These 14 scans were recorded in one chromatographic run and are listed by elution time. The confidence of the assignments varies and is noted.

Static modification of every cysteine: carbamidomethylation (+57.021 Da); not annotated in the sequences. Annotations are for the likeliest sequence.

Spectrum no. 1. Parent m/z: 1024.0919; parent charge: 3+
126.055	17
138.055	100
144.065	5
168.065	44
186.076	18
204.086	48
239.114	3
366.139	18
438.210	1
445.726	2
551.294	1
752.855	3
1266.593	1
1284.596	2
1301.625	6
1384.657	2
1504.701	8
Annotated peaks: b2 239.11, b4 438.21, b5 551.29, ox HexNAc fragment 138.06, ox HexNAc fragment 144.07, ox HexNAc-2H2O 168.07, ox HexNAc-H2O 186.08, ox HexNAc 204.09, ox HexHexNAc 366.14, Y1²⁺ 752.86, Y0 1301.63, Y1 1504.70
Call: THQALCNTTQK carrying about 1769 Da of N-glycan of unsettled composition
Confidence: 0.90
Next best: -

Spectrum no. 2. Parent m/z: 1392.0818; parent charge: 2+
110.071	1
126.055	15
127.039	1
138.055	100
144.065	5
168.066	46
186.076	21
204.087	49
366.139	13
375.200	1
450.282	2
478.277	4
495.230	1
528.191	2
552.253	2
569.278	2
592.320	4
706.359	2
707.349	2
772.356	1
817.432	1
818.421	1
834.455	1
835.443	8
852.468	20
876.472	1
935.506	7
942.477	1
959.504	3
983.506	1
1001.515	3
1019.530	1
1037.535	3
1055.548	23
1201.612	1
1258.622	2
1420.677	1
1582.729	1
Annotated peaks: y3 375.20, y5 569.28, b5 478.28, b6 592.32, b7 706.36, y4-NH3 495.23, y5-NH3 552.25, a5 450.28, ox HexNAc fragment 138.06, ox HexNAc fragment 144.07, ox HexNAc-2H2O 168.07, ox HexNAc-H2O 186.08, ox HexNAc 204.09, ox HexHexNAc 366.14, ox Hex2HexNAc 528.19, Y0 852.47, Y1 1055.55, Y1+Fuc 1201.61, Y2 1258.62, Y3 1420.68, Y4 1582.73, immonium H 110.07
Call: GLIGHNN[Glycan:HexNAc4Hex6Fuc1]K
Confidence: 0.90
Next best: -

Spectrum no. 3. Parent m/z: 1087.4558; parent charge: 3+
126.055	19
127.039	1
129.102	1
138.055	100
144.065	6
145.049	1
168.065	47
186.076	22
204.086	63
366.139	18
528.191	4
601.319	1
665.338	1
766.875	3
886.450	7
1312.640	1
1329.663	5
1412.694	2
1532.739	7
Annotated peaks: no ion series assigned
Call: no reliable match

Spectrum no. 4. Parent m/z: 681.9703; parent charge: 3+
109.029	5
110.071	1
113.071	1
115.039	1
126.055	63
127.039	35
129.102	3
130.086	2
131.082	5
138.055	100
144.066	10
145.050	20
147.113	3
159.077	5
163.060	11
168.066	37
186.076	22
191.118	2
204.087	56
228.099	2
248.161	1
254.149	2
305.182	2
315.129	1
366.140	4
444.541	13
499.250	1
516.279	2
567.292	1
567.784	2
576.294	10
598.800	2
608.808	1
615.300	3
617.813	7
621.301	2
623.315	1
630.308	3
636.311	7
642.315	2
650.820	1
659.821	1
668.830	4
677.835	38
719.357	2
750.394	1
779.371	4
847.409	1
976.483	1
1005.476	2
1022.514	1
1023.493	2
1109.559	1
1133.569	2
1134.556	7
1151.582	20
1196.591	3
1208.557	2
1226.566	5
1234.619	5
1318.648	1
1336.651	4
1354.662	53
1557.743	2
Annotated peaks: y1 147.11, y2 248.16, y3 305.18, y5 516.28, b2 159.08, b6 636.31, b8 847.41, b10 1005.48, y1-H2O 129.10, y1-NH3 130.09, y5-NH3 499.25, y9-NH3 976.48, b3-H2O 228.10, b4-H2O 315.13, a2 131.08, ox HexNAc fragment 138.06, ox HexNAc fragment 144.07, ox HexNAc-2H2O 168.07, ox HexNAc-H2O 186.08, ox HexNAc 204.09, ox HexHexNAc 366.14, Y0²⁺ 576.29, Y1²⁺ 677.84, Y2²⁺ 779.37, Y0 1151.58, Y1 1354.66, Y2 1557.74
Call: ASSSFRPN[Glycan:HexNAc2Hex3]GTK
Confidence: 0.90
Next best: -

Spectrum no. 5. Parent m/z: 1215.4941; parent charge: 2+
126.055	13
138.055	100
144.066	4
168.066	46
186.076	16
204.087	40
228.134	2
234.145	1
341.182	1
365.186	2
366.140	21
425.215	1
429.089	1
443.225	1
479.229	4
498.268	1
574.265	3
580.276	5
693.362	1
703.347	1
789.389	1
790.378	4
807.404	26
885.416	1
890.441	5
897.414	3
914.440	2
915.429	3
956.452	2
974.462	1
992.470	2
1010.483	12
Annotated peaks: y2 234.15, y3 365.19, y4 479.23, y5 580.28, y6 693.36, b2 228.13, b4 443.23, b5 574.27, b4-H2O 425.22, ox HexNAc fragment 138.06, ox HexNAc fragment 144.07, ox HexNAc-2H2O 168.07, ox HexNAc-H2O 186.08, ox HexNAc 204.09, ox HexHexNAc 366.14, Y0 807.40, Y1 1010.48
Call: NLTNMSK, carrying an N-glycan of composition HexNAc4Hex5 (+1622.582 Da) at an undetermined site
Confidence: 0.90
Next best: -

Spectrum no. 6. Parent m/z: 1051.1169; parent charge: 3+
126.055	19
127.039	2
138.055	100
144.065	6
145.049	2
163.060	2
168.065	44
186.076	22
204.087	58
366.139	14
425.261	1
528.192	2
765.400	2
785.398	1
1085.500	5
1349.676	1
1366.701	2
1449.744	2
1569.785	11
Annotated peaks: no ion series assigned
Call: unknown

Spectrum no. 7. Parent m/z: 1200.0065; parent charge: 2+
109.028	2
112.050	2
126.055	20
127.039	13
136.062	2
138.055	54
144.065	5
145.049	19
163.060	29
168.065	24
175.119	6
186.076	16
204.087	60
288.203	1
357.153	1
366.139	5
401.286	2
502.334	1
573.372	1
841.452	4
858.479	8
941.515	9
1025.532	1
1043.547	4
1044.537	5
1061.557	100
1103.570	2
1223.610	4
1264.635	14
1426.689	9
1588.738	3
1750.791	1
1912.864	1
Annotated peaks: y1 175.12, y2 288.20, y3 401.29, y4 502.33, y5 573.37, b4 357.15, ox HexNAc fragment 138.06, ox HexNAc fragment 144.07, ox HexNAc-2H2O 168.07, ox HexNAc-H2O 186.08, ox HexNAc 204.09, ox HexHexNAc 366.14, Y0 858.48, Y1 1061.56, Y2 1264.64, Y3 1426.69, Y4 1588.74, Y5 1750.79
Call: NGN[Glycan:HexNAc2Hex7]ATLLR
Confidence: 0.90
Next best: -

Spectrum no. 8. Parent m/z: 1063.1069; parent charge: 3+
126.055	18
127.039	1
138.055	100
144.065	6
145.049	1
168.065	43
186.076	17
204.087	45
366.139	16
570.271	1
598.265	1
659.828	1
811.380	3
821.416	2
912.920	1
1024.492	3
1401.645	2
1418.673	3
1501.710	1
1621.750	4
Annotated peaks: no ion series assigned
Call: no reliable match

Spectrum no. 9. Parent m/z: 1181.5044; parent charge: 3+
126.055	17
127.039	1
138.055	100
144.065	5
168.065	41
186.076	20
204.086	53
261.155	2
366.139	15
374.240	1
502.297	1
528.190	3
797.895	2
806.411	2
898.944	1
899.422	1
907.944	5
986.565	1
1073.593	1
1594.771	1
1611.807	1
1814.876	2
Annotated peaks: y2 261.16, y3 374.24, y4 502.30, y10 986.57, y11 1073.59, ox HexNAc fragment 138.06, ox HexNAc fragment 144.07, ox HexNAc-2H2O 168.07, ox HexNAc-H2O 186.08, ox HexNAc 204.09, ox HexHexNAc 366.14, ox Hex2HexNAc 528.19, Y0²⁺ 806.41, Y1²⁺ 907.94, Y0 1611.81, Y1 1814.88
Call: EASNHSSGAGLVQINK carrying about 1931 Da of N-glycan of unsettled composition
Confidence: 0.90
Next best: -

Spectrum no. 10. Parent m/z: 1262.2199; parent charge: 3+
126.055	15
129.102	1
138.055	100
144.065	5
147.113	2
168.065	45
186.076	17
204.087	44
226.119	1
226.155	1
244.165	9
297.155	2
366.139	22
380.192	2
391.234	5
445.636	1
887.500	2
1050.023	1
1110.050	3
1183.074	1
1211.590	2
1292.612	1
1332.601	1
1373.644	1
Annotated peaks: y1 147.11, y2 244.17, y3 391.23, y8 887.50, y1-H2O 129.10, y2-H2O 226.16, ox HexNAc fragment 138.06, ox HexNAc fragment 144.07, ox HexNAc-2H2O 168.07, ox HexNAc-H2O 186.08, ox HexNAc 204.09, ox HexHexNAc 366.14, Y1²⁺ 1110.05, Y1+Fuc²⁺ 1183.07, Y2²⁺ 1211.59, Y3²⁺ 1292.61, Y4²⁺ 1373.64, PQ internal 226.12, APQ internal 297.16
Call: RSN[Glycan:HexNAc4Hex5Fuc1]STPATNEAPQATVFPK
Confidence: 0.90
Next best: -

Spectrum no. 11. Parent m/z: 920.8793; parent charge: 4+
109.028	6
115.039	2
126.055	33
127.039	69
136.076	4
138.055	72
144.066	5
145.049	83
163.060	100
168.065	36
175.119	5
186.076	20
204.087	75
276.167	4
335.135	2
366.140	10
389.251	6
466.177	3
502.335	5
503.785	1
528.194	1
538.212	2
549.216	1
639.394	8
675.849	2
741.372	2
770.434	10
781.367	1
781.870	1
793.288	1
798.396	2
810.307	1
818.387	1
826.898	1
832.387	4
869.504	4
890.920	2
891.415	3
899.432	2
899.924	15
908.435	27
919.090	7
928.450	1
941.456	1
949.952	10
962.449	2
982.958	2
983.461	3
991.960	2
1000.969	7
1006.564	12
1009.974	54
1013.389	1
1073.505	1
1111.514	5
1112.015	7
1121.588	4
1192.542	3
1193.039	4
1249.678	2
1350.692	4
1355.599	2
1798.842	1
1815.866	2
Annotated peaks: y1 175.12, y2 276.17, y3 389.25, y4 502.34, y5 639.39, y6 770.43, y7 869.50, y8 1006.56, y8²⁺ 503.79, y9 1121.59, y11 1350.69, y11²⁺ 675.85, y12²⁺ 741.37, y13²⁺ 798.40, y14²⁺ 826.90, b3 335.14, b4 466.18, b7 810.31, y14-NH3²⁺ 818.39, b5-H2O 549.22, b7-NH3 793.29, ox HexNAc fragment 138.06, ox HexNAc fragment 144.07, ox HexNAc-2H2O 168.07, ox HexNAc-H2O 186.08, ox HexNAc 204.09, ox HexHexNAc 366.14, ox Hex2HexNAc 528.19, Y0²⁺ 908.44, Y1²⁺ 1009.97, Y2²⁺ 1111.51, Y3²⁺ 1192.54, Y0 1815.87, immonium Y 136.08, Y2²⁺ isotope 1112.02, Y3²⁺ isotope 1193.04
Call: YGN[Glycan:HexNAc2Hex9]MTQDHVMHLLTR
Confidence: 0.90
Next best: -

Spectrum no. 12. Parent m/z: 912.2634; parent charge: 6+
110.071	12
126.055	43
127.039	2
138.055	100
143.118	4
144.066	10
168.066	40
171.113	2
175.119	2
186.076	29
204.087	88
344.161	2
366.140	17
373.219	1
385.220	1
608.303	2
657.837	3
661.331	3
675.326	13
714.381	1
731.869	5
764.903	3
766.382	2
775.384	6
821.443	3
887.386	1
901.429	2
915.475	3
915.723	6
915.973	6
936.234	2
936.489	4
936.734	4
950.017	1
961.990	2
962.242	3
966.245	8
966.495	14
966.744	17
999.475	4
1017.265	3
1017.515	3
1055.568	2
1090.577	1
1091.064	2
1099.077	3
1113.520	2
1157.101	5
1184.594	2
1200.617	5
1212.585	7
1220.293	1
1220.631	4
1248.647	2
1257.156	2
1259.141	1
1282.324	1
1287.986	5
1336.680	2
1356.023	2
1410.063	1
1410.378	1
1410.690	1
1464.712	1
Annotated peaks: y1 175.12, y8 901.43, y11²⁺ 608.30, y12²⁺ 657.84, y13²⁺ 714.38, y14²⁺ 764.90, y15²⁺ 821.44, y18²⁺ 950.02, y20²⁺ 1055.57, y21²⁺ 1099.08, b3 385.22, b8 999.48, b9 1113.52, b10 1212.59, b11²⁺ 675.33, b12²⁺ 731.87, b13²⁺ 775.38, b13-H2O²⁺ 766.38, a10 1184.59, ox HexNAc fragment 138.06, ox HexNAc fragment 144.07, ox HexNAc-2H2O 168.07, ox HexNAc-H2O 186.08, ox HexNAc 204.09, ox HexHexNAc 366.14, Y0⁴⁺ 915.48, Y1⁴⁺ 966.25, Y0³⁺ 1220.29, Y1³⁺ 1287.99, Y1+Fuc³⁺ 1336.68, immonium H 110.07, Y0⁴⁺ isotope 915.72, Y0⁴⁺ 2nd isotope 915.97, Y1⁴⁺ isotope 966.50, Y1⁴⁺ 2nd isotope 966.74, Y0³⁺ isotope 1220.63
Call: IRDQELEDNVHISPN[Glycan:HexNAc5Hex4Fuc1]GSIITIVGTRPSNHGAYR
Confidence: 0.90
Next best: -

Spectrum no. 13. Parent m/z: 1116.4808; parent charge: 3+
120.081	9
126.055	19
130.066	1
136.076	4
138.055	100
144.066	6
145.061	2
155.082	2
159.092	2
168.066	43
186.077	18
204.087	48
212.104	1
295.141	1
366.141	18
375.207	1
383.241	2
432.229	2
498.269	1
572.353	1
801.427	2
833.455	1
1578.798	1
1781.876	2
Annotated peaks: y3 383.24, y4 498.27, y7 801.43, ox HexNAc fragment 138.06, ox HexNAc fragment 144.07, ox HexNAc-2H2O 168.07, ox HexNAc-H2O 186.08, ox HexNAc 204.09, ox HexHexNAc 366.14, Y0 1578.80, Y1 1781.88, immonium F 120.08
Call: TNSSFIQGFVDHVK carrying about 1769 Da of N-glycan of unsettled composition
Confidence: 0.90
Next best: -

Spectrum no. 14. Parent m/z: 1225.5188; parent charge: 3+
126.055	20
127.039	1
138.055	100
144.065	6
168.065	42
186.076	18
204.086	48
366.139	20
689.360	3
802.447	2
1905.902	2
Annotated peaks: no ion series assigned
Call: unknown

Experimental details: Biological source: Mus musculus. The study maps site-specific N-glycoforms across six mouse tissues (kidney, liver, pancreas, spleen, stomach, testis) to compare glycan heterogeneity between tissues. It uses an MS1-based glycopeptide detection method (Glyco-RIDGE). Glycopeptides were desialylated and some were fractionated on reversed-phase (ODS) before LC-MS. Proteins were subjected to digestion with trypsin. Mass spectrometer used: LTQ Orbitrap Velos.